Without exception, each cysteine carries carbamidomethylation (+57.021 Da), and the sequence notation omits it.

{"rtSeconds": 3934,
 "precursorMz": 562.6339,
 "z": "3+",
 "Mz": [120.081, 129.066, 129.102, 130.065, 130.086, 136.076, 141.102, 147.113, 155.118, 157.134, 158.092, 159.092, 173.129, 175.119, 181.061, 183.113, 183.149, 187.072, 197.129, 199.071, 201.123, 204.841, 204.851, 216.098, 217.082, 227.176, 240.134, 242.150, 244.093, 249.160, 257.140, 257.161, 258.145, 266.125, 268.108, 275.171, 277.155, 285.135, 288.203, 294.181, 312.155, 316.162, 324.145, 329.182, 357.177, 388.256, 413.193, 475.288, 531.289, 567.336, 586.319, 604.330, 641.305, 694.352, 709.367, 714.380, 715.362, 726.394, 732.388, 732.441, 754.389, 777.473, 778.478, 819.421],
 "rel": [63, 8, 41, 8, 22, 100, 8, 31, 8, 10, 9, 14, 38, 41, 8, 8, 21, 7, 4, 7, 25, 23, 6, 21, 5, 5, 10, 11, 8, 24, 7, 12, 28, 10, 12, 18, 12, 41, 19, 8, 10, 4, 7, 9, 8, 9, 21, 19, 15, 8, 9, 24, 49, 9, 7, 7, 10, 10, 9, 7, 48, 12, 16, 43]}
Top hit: FHQLDILSQESIQK
Confidence: very high, 99%
Modified residues: none; Share of listed intensity explained: 59%; Bond coverage: 11 of 13; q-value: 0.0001; Neutral mass: 1684.880 Da
Assignments:
- imm(F), 120.081
- y(1)-H2O, 129.102
- y(1)-NH3, 130.086
- y(1), 147.113
- int LS-CO, 173.129
- int LS-H2O, 183.113
- int ES-H2O, 199.071
- int LS, 201.123
- int SQ, 216.098
- int ES, 217.082
- int IL, 227.176
- int QL, 242.150
- a(2), 257.140
- y(2)-H2O, 257.161
- y(2)-NH3, 258.145
- int HQ, 266.125
- y(2), 275.171
- b(2), 285.135
- int LSQ, 329.182
- int QLD, 357.177
- y(3), 388.256
- b(3), 413.193
- y(4), 475.288
- y(5)-H2O, 586.319
- y(5), 604.330
- b(5), 641.305
- y(6)-H2O, 714.380
- y(6)-NH3, 715.362
- a(6), 726.394
- y(6), 732.388
- b(6), 754.389
- y(7), 819.421

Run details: Proteins were subjected to digestion with trypsin. Which instrument? Q Exactive.